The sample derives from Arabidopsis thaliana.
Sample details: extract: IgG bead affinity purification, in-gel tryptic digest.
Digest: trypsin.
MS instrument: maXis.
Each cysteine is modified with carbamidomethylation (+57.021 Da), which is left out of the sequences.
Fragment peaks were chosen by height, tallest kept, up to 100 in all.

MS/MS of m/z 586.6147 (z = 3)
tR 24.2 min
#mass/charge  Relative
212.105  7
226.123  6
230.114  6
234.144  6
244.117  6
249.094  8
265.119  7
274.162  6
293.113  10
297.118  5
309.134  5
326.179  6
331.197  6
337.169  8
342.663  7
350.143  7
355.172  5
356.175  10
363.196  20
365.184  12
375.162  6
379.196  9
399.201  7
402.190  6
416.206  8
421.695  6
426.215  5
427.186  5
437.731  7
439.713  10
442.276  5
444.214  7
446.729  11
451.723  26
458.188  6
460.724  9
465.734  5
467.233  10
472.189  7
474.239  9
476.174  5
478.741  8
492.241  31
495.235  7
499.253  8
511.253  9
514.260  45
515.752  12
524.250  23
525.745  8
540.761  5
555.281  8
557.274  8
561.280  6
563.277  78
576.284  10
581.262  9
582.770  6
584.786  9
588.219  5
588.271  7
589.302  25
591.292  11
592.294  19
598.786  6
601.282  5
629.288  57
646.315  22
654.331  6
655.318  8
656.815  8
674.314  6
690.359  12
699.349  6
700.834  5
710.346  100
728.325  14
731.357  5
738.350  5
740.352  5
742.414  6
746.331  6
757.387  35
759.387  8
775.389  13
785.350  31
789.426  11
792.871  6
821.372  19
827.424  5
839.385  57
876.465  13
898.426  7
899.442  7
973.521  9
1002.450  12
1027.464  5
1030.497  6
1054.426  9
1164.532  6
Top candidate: GTQAHVHELGFSEMSK [90%]
Precursor error: +1.1 ppm
Share of listed intensity explained: 13%
Cleavages seen: 10 of 15
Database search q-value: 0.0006
Explained peaks: 234.144 [y2]; 365.184 [y3]; 421.695 [b8-H2O^2+]; 467.233 [a5]; 495.235 [b5]; 515.752 [b10^2+]; 576.284 [b6-H2O]; 581.262 [y5]; 582.770 [y10^2+]; 700.834 [y12^2+]; 728.325 [y6]; 731.357 [b7]; 785.350 [y7]; 898.426 [y8]; 1027.464 [y9]; 1030.497 [b10]; 1164.532 [y10]